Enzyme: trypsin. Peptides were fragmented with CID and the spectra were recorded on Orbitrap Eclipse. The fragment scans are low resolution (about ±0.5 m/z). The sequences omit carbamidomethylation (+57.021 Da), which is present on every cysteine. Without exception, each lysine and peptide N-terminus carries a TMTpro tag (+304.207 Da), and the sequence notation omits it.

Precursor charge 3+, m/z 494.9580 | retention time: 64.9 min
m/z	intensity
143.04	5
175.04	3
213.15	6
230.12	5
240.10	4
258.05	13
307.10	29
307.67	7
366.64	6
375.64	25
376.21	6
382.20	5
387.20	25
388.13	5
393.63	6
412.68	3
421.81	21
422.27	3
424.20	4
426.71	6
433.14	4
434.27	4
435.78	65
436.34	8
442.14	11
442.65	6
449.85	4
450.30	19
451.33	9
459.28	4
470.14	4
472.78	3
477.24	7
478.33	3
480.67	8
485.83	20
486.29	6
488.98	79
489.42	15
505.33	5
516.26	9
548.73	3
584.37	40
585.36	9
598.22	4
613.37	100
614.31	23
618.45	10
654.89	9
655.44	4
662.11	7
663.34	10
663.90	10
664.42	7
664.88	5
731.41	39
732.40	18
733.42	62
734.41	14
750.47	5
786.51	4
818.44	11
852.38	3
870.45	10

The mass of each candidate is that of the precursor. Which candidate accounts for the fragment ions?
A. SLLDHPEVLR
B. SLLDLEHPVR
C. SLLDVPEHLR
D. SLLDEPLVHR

Candidate A, SLLDHPEVLR. Matched b and y ions per candidate: 17 for A, 9 for B, 11 for C and 9 for D.

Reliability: very high, 99%
Assignments: {"y1": 175.04, "y5(2+)": 307.10, "y6(2+)": 375.64, "y3": 387.20, "y3 13C": 388.13, "y7(2+)": 433.14, "b5(2+)": 435.78, "a2": 477.24, "precursor-H2O(3+)": 488.98, "b2": 505.33, "y4": 516.26, "y5": 613.37, "y5 13C": 614.31, "b3": 618.45, "b9(2+)": 654.89, "b4": 733.42, "b4 13C": 734.41, "y6": 750.47, "b5": 870.45}